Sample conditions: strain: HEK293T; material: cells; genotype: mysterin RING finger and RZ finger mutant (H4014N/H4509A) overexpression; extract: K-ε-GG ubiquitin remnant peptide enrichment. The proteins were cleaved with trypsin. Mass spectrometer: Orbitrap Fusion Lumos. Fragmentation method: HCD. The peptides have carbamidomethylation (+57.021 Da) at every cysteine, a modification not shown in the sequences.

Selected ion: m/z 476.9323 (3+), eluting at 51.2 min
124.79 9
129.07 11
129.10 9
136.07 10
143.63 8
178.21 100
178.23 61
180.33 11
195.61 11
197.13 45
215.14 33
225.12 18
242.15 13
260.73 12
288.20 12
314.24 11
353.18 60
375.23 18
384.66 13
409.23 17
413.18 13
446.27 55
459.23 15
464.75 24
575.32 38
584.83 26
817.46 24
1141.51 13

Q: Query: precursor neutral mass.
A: 1427.775 Da, from (m/z − 1.00728) × 3.

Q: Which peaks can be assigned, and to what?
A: 288.20: y2; 375.23: y3; 446.27: y4; 575.32: y5; 817.46: y6; 409.23: y6 2+; 464.75: y7-NH3 2+; 584.83: y9-H2O 2+; 225.12: b2-H2O; 353.18: b3-H2O; 215.14: a2; 242.15: IQ internal

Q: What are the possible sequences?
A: EIQLQK(gg)EASLR
Assignment confidence: 99%

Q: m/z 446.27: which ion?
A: The annotation at m/z 446.27 is y4, which stands for the last 4 residues (ASLR), charge 1+.